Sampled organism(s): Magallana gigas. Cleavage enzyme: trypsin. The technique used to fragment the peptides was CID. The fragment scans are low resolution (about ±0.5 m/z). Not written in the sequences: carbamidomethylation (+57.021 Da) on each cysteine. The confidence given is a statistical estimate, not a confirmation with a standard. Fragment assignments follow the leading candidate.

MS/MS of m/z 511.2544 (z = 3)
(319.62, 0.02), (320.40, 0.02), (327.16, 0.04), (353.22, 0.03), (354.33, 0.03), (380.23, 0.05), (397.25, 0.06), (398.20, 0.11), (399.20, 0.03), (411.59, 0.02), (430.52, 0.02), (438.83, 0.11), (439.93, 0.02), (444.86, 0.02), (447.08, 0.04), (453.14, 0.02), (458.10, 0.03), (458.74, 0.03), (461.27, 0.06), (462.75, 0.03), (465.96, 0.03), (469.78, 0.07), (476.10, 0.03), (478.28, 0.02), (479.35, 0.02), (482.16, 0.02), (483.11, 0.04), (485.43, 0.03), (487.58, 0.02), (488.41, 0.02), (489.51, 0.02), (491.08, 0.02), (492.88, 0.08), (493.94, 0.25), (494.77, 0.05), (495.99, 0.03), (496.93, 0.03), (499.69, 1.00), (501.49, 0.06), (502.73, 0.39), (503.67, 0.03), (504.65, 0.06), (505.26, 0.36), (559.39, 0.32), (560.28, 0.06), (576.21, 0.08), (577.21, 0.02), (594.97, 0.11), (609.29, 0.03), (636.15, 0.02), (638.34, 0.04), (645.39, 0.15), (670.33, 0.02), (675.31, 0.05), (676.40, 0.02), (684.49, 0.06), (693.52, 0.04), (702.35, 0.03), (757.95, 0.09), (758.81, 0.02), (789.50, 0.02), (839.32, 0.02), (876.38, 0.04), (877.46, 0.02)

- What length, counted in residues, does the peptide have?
  It has 13 residues.

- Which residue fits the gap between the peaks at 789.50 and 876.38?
  That is a gap of 86.88, so it matches serine (S) (residue mass 87.03).

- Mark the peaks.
  y4 (576.21); y5 +V (675.31); y6 +N (789.50); y7 +S (876.38); y7^2+ (438.83); y8^2+ +Q (502.73); y9^2+ +I (559.39); y10^2+ +A (594.97); y11^2+ +T (645.39); y8-18^2+ (493.94); b4-17 (398.20); precursor-18^3+ (505.26); b4-17 13C (399.20); y4 13C (577.21); y5 13C (676.40); y7 13C (877.46)

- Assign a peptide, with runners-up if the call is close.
  #1 QNTAIQSNVEYHK | 99%

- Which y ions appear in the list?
  y4, y5, y6, y7, y8, y9, y10 and y11.

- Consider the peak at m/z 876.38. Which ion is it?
  That's y7 at m/z 876.38, in other words the last 7 residues (SNVEYHK), charge 1+.